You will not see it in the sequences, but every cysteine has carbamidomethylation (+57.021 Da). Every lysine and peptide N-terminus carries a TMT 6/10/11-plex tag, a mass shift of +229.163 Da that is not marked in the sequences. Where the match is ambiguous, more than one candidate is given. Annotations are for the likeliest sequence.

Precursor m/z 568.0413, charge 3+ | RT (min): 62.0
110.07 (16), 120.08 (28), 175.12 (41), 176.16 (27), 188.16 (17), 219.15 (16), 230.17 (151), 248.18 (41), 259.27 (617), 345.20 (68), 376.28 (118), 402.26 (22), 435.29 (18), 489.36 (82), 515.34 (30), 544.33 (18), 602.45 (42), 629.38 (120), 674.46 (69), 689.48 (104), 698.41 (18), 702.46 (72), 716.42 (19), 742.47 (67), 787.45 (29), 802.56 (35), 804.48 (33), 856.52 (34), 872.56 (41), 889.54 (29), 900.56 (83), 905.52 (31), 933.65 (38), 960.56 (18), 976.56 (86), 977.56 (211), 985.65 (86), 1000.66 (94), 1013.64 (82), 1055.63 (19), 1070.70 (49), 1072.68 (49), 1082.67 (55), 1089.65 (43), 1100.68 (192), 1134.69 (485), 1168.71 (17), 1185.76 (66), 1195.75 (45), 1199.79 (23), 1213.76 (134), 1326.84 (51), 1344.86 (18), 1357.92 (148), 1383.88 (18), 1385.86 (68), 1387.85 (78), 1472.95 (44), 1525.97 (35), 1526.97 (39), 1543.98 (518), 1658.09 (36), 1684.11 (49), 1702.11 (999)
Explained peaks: y1 at 376.28, y2 at 489.36, y3 at 602.45, y4 at 689.48, y5 at 802.56, y7 at 1000.66, y8 at 1357.92, b1 at 345.20, b2 at 702.46, b4 at 900.56, b5 at 1013.64, b6 at 1100.68, b7 at 1213.76, b8 at 1326.84, b6-H2O at 1082.67, b7-H2O at 1195.75, a2 at 674.46, a4 at 872.56, a5 at 985.65, a6 at 1072.68, a7 at 1185.76, p at 1702.11, tag ion at 230.17
Possible sequences:
* DKPTLSLIK	99%
Mods: only the fixed ones
Precursor mass error: +0.7 ppm
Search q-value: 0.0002
Measured neutral mass: 1701.102 Da

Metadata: The sample analysed here came from Bacillus subtilis PY79. Conditions of this sample: strain: PY79; material: mature spores; extract: high pH reversed-phase peptide fraction; fraction: 7. The digest was prepared with trypsin. Instrument for these spectra: Orbitrap Fusion.